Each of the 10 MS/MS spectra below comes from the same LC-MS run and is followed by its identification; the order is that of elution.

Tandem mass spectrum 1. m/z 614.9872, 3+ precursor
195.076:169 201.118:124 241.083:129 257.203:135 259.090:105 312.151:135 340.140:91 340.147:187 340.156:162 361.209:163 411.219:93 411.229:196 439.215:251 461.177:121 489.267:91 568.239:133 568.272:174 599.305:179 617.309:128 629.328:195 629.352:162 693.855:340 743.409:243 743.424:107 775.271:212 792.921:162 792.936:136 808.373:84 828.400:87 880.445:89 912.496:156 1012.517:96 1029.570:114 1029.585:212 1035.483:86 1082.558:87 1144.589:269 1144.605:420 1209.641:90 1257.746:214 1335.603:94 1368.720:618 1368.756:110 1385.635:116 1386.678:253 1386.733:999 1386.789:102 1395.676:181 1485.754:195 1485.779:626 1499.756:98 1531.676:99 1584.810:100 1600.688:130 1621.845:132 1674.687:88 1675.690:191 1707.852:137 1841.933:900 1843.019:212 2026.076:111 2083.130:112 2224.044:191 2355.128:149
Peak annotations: 1386.733 [y12+], 1485.779 [y13+], 1368.720 [y12-H2O+], 693.855 [y12++], 1144.589 [y10+], 439.215 [b4-H2O+], 743.409 [y13++], 340.147 [b3-H2O+], 599.305 [y5-H2O+], 568.272 [b5-H2O+], 361.209 [y3+], 629.352 [y11++], 1707.852 [b15-H2O+], 792.936 [y14++], 241.083 [b2-H2O+], 617.309 [y5+], 1029.570 [y9+], 259.090 [b2+], 1584.810 [y14+], 1012.517 [y9-NH3+], 489.267 [y4+], 1209.641 [b11-NH3+]
Match: EEVVEIDGKQVQQKDV
Probability: 99%
Modifications: none | Molecular formula: C78H131N21O30 | Precursor mass error: +1.5 ppm | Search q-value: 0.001

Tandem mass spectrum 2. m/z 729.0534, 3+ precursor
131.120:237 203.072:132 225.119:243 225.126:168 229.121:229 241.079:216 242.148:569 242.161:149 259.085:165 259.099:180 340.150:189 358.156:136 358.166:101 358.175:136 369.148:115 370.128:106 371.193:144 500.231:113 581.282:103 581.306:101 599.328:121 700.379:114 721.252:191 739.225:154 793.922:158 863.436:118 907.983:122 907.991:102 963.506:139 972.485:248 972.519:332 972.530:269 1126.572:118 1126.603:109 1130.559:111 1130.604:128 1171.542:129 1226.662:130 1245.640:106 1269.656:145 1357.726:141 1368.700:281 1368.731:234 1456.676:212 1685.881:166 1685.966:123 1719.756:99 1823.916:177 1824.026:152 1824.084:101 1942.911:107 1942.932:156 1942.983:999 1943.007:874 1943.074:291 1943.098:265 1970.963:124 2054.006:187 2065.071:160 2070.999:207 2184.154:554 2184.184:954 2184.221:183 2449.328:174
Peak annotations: 242.148 [b2+], 1368.700 [b12+], 972.485 [y17++], 340.150 [internal EEV-H2O], 2054.006 [y18-H2O+], 225.126 [b2-NH3+], 1685.881 [y15+], 793.922 [y14++], 371.193 [b3+], 963.506 [y17-H2O++], 358.156 [internal EEV], 1130.604 [y10+], 907.983 [y16++], 700.379 [y6-H2O+], 500.231 [b4+], 1245.640 [y11+], 581.282 [b5-H2O+]
Match: IQEEVVEIDGKQVQQKDVT
Probability: 90%
Modifications: none | Molecular formula: C93H157N25O35 | Precursor mass error: +5.0 ppm | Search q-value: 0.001

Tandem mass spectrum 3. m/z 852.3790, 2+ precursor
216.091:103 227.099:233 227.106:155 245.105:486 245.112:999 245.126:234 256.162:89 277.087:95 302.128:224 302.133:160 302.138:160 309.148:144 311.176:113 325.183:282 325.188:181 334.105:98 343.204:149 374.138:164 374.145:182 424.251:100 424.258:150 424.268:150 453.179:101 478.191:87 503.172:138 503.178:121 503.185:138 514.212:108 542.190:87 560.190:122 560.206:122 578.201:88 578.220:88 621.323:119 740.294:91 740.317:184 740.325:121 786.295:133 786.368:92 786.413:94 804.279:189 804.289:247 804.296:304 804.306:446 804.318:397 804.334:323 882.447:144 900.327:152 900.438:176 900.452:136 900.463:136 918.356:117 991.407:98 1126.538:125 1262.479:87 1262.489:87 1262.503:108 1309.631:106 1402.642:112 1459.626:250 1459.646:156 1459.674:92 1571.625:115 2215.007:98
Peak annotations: 245.112 [y2+], 804.306 [y7+], 740.317 [y7-CH4SO+], 325.188 [b4-H2O+], 900.438 [b9+], 374.138 [internal PEM(+15.99)], 302.133 [y3+], 1459.646 [b14+], 227.106 [y2-H2O+], 900.327 [y8-H2O+], 424.258 [b5-H2O+], 343.204 [b4+], 882.447 [b9-H2O+], 503.185 [internal PEM(+15.99)E], 786.295 [y7-H2O+], 1126.538 [b11+], 560.206 [y5-H2O+], 918.356 [y8+], 1402.642 [b13+], 514.212 [y5-CH4SO+], 334.105 [internal M(+15.99)EG], 786.413 [b8+], 256.162 [b3+], 578.220 [y5+], 1262.489 [y11+]
Match: AALSVSQENPEM(+15.99)EGPE
Probability: 99%
Modifications: oxidation on M12 | Molecular formula: C69H110N18O30S | Precursor mass error: +4.6 ppm | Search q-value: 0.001

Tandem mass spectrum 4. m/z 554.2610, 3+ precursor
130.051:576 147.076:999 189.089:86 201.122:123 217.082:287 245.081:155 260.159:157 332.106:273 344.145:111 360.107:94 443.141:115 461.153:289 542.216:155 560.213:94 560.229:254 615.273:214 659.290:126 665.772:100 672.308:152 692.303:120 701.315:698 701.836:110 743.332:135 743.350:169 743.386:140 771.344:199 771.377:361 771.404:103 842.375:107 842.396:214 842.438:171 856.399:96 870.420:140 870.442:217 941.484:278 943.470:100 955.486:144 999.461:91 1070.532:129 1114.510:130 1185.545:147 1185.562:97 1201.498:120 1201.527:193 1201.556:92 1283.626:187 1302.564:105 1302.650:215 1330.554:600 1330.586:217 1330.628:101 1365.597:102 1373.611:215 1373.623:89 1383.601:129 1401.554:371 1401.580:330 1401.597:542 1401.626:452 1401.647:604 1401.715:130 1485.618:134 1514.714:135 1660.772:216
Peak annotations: 147.076 [y1+], 701.315 [b12++], 130.051 [y1-NH3+], 1401.626 [b12+], 461.153 [b4+], 217.082 [b2+], 332.106 [b3+], 1330.586 [b11+], 1660.772 [prec+], 771.344 [y13-H2O++], 1201.527 [b10+], 260.159 [y2+], 542.216 [b5-H2O+], 245.081 [internal DE], 1514.714 [b13+], 1383.601 [b12-H2O+], 659.290 [b6+], 692.303 [b12-H2O++], 443.141 [b4-H2O+], 344.145 [internal DEV], 665.772 [b11++], 943.470 [b8+], 856.399 [y7-H2O+], 360.107 [internal DDE], 560.213 [b5+], 1373.623 [a12+], 189.089 [a2+]
Match: TDDEVVQREEEAIQ
Probability: 99%
Modifications: none | Molecular formula: C67H109N19O30 | Precursor mass error: +1.4 ppm | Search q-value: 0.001

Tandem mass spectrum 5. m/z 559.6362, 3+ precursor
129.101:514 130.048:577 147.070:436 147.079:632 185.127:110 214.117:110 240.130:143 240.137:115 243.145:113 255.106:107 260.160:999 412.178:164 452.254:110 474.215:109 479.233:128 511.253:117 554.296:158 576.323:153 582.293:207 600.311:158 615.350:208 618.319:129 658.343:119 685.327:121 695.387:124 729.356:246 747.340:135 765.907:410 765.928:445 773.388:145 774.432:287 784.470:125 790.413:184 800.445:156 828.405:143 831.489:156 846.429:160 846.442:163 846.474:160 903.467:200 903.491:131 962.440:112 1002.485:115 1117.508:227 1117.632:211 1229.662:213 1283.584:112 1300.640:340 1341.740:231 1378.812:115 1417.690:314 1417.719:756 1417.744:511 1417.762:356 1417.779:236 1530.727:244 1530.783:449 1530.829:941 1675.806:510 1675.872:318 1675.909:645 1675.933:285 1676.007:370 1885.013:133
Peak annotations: 260.160 [y2+], 1530.829 [b14+], 147.079 [y1+], 130.048 [y1-NH3+], 1417.744 [b13+], 765.907 [b14++], 1300.640 [b12-H2O+], 774.432 [y14++], 729.356 [b7-H2O+], 1229.662 [y11-H2O+], 615.350 [y11-H2O++], 582.293 [b6-H2O+], 412.178 [b4-H2O+], 846.442 [b8+], 600.311 [b6+], 831.489 [y7+], 828.405 [b8-H2O+], 747.340 [b7+], 685.327 [y6-H2O+], 511.253 [b5-H2O+], 240.137 [b2-H2O+], 243.145 [y2-NH3+]
Match: EKGDVAFVKDQTVIQ
Probability: 90%
Modifications: none | Molecular formula: C74H121N19O25 | Precursor mass error: +5.2 ppm | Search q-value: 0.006

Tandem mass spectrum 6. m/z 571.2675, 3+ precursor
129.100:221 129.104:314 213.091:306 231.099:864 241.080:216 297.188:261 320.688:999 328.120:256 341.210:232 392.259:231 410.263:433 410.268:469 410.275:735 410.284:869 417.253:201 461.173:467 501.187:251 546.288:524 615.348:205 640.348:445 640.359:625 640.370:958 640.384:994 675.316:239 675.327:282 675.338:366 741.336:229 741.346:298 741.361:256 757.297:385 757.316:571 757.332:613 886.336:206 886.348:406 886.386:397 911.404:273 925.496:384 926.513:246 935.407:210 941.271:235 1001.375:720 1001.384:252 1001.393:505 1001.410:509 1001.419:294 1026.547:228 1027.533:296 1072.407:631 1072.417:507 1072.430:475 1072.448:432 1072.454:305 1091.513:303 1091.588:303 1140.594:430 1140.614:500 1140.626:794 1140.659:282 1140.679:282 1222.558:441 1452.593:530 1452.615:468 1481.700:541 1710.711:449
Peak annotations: 320.688 [y6++], 640.370 [y6+], 231.099 [y2+], 410.275 [internal PAKI], 757.316 [b6+], 1481.700 [b13+], 1072.417 [b9+], 886.348 [b7+], 213.091 [y2-H2O+], 741.346 [b13++], 297.188 [internal PAK], 1001.384 [b8+], 501.187 [b8++]
Match: KPDDWDEDAPAKIPD
Probability: 90%
Modifications: none | Molecular formula: C75H110N18O28 | Precursor mass error: +4.1 ppm | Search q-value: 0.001

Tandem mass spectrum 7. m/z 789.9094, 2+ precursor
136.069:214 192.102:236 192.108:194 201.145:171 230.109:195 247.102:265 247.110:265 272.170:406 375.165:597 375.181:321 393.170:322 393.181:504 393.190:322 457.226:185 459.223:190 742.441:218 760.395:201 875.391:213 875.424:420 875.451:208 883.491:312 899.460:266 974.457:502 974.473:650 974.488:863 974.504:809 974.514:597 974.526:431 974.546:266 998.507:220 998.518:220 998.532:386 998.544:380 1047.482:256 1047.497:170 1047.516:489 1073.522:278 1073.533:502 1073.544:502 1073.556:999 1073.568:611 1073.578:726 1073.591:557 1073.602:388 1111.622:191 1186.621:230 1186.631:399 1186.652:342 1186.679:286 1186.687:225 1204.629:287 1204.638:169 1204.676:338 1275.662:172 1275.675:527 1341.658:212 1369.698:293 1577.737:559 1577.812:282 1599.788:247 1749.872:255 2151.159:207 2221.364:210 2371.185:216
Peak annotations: 1073.556 [y10+], 974.488 [y9+], 375.165 [b3-H2O+], 1275.675 [b11+], 393.181 [b3+], 875.424 [y8+], 1186.652 [y11+], 375.181 [y4+], 1204.629 [b10+], 247.110 [b2-H2O+], 1186.621 [b10-H2O+], 760.395 [y7+]
Match: YTQIVVDRTQALDG
Probability: 99%
Modifications: none | Molecular formula: C68H111N19O24 | Precursor mass error: -0.4 ppm | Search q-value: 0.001

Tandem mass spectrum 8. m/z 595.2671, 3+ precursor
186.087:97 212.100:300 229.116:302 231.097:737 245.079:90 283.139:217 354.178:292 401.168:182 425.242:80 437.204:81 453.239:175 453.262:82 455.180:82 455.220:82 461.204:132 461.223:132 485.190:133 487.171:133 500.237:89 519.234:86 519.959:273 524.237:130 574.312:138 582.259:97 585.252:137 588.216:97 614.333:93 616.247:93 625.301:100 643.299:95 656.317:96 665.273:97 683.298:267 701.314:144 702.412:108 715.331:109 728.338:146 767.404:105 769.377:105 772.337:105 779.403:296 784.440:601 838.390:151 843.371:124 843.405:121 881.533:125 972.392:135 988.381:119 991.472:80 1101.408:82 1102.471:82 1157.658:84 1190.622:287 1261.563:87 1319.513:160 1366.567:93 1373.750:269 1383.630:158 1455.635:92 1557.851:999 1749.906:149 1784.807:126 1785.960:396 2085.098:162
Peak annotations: 231.097 [y2+], 229.116 [b2+], 683.298 [b6-H2O+], 1383.630 [b13+], 701.314 [b6+], 972.392 [b9+], 843.371 [b8+], 772.337 [b7+], 1366.567 [b13-NH3+], 519.234 [y15+++], 455.180 [b4-H2O+]
Match: IDEDEVAAEEPNAAVPD
Probability: 90%
Modifications: none | Molecular formula: C74H114N18O33 | Precursor mass error: -0.1 ppm | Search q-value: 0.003

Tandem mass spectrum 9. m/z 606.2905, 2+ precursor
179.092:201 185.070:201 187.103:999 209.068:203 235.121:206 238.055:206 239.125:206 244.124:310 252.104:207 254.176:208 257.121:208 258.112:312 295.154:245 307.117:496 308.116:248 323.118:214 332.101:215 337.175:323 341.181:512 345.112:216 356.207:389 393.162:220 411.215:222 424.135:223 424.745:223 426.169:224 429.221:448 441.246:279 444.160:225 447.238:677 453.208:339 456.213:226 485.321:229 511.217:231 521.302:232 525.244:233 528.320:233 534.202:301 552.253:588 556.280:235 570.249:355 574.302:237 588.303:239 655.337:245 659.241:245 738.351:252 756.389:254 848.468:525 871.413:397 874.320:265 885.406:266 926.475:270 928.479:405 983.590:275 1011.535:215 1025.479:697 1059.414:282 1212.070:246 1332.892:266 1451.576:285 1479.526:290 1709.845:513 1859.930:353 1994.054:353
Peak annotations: 187.103 [y2+], 1025.479 [b11+], 341.181 [y4+], 871.413 [b9+], 244.124 [y3+], 756.389 [b8+], 738.351 [b8-H2O+], 556.280 [b6+], 456.213 [y5+]
Match: WAVAAGAEDPGPA
Probability: 90%
Modifications: none | Molecular formula: C54H78N14O18 | Precursor mass error: +3.8 ppm | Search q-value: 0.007

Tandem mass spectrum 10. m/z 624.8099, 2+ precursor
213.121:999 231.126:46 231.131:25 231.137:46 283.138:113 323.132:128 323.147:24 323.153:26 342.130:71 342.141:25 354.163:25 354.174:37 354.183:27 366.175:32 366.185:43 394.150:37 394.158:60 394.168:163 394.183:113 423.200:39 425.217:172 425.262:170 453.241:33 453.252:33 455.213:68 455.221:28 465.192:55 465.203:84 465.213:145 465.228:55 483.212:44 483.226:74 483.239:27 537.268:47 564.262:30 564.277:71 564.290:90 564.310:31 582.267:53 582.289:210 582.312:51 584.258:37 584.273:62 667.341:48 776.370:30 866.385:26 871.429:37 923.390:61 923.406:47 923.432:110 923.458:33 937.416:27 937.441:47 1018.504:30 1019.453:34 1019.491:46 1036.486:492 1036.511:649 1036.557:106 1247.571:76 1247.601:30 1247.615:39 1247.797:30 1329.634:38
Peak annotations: 213.121 [y2+], 1036.486 [b10+], 582.289 [b6+], 394.168 [b4-H2O+], 465.213 [b5-H2O+], 323.132 [b3-H2O+], 283.138 [internal PNA], 483.226 [b5+], 342.130 [internal PDE], 564.277 [b6-H2O+], 455.213 [internal PDEI], 667.341 [y6+], 923.406 [b9+], 354.174 [internal PNAA], 1019.453 [b10-NH3+], 453.241 [internal PNAAV], 776.370 [b8-H2O+], 1018.504 [b10-H2O+], 455.221 [a5+]
Match: EPNAAVPDEIPP
Probability: 90%
Modifications: none | Molecular formula: C55H85N13O20 | Precursor mass error: +1.5 ppm | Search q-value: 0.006

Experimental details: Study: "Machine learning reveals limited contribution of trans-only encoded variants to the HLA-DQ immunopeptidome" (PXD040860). Sample species: Homo sapiens. Sample details: run type: fraction series; strain: IHW09023; material: HLA-homozygous B lymphoblastoid cells; medium: RPMI with 15% fetal bovine serum and sodium pyruvate; extract: HLA-DQ-bound peptides (SPVL3 antibody affinity eluate); fraction: RP-HPLC fraction 19. The analysis was done without digesting the sample with a protease. The instrument was TripleTOF 5600.